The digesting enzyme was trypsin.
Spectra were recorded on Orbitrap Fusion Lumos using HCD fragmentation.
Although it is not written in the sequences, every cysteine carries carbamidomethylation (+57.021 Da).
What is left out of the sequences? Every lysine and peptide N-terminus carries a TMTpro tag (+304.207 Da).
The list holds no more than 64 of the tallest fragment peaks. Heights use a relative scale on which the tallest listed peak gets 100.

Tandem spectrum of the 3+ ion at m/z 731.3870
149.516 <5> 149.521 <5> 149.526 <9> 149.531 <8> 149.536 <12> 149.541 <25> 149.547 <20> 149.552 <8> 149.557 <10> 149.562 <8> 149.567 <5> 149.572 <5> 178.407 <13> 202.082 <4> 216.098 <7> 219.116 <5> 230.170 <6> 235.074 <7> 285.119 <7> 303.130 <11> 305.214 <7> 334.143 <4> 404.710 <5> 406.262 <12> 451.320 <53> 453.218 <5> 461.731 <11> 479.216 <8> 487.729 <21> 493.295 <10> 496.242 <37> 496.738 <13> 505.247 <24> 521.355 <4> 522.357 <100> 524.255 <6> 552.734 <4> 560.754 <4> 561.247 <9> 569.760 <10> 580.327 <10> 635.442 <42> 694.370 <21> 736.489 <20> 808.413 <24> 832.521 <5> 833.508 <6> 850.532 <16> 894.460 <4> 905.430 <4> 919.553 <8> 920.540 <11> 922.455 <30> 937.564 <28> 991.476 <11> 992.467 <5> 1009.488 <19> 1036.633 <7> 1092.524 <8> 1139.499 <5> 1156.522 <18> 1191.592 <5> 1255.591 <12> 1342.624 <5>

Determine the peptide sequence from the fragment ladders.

The uncharged mass of the precursor at m/z 731.3870 (3+) is 2191.139 Da.

With water plus a proton (19.018) as the starting point, the y ladder from the C-terminus reads:
y1 451.320: +432.302 = K(+304.21)
y2 522.357: +71.037 = A
y3 635.442: +113.085 = L/I
y4 736.489: +101.047 = T
y5 850.532: +114.043 = N
y6 937.564: +87.032 = S
y7 1036.633: +99.069 = V
Last y ion to whole peptide (MH+): 1155.51 = residues left unassigned

b-ion ladder, read starting at the N-terminus, from a single proton (1.007):
b1 406.262: +405.255 = T with the terminal +304.21
b2 493.295: +87.033 = S
b3 580.327: +87.032 = S
b4 694.370: +114.043 = N
b5 808.413: +114.043 = N
b6 922.455: +114.042 = N
b7 1009.488: +87.033 = S
b8 1156.522: +147.034 = M(+15.99)
b9 1255.591: +99.069 = V
b10 1342.624: +87.033 = S

The match is TSSNNNSM[Oxidation]VSNTLAK (calculated mass 2191.140 Da). The masses do not tell L from I, so that choice is not read from the ladders.

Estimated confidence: firm, 99%
Ions assigned: 522.357 -> y2, 451.320 -> y1, 635.442 -> y3, 922.455 -> b6, 937.564 -> y6, 808.413 -> b5, 694.370 -> b4, 736.489 -> y4, 1009.488 -> b7, 1156.522 -> b8, 850.532 -> y5, 1255.591 -> b9, 406.262 -> b1, 303.130 -> internal SNT, 920.540 -> y6-17, 991.476 -> b7-18, 580.327 -> b3, 493.295 -> b2, 919.553 -> y6-18, 1092.524 -> b8-64, 1036.633 -> y7, 235.074 -> internal SM[Oxidation], 285.119 -> internal SNT-18, 305.214 -> tag ion, 216.098 -> internal NT, 833.508 -> y5-17, 1139.499 -> b8-17, 1191.592 -> b9-64, 832.521 -> y5-18, 992.467 -> b7-17, 1342.624 -> b10, 202.082 -> internal SN, 905.430 -> b6-17, 334.143 -> internal SM[Oxidation]V, 894.460 -> a6